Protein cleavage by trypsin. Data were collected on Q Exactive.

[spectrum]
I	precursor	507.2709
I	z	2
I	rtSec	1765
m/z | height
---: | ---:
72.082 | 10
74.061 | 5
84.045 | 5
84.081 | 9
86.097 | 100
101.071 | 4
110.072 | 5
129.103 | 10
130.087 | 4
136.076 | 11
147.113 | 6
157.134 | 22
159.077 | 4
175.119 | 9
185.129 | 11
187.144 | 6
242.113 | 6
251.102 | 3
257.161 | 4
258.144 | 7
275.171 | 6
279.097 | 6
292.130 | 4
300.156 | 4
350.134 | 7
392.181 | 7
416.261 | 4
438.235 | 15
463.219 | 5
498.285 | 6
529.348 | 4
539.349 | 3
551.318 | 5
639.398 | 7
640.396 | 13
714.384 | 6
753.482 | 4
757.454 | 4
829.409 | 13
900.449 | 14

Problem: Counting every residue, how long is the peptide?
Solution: 8 amino acid residues.

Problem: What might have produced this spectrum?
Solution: IADYIYQK
Confidence: very high

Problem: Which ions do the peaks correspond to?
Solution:
y1 147.11
y2 275.17
y3 438.24
y4 551.32
y5 714.38
y6 829.41
y7 900.45
b2 185.13
b3 300.16
b4 463.22
y1-18 129.10
y1-17 130.09
y2-18 257.16
y2-17 258.14
a2 157.13
int DY-28 251.10
int DY 279.10
int YQ 292.13
int ADY 350.13
int DYI 392.18
immonium Q-17 84.05
immonium K-17 84.08
immonium L/I 86.10
immonium Q 101.07
immonium Y 136.08

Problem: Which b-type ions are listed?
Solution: b2, b3 and b4.

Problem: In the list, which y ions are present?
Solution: y1, y2, y3, y4, y5, y6 and y7.

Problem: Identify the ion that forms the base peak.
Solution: The signal at m/z 86.097 is annotated immonium L/I: the immonium ion of leucine or isoleucine.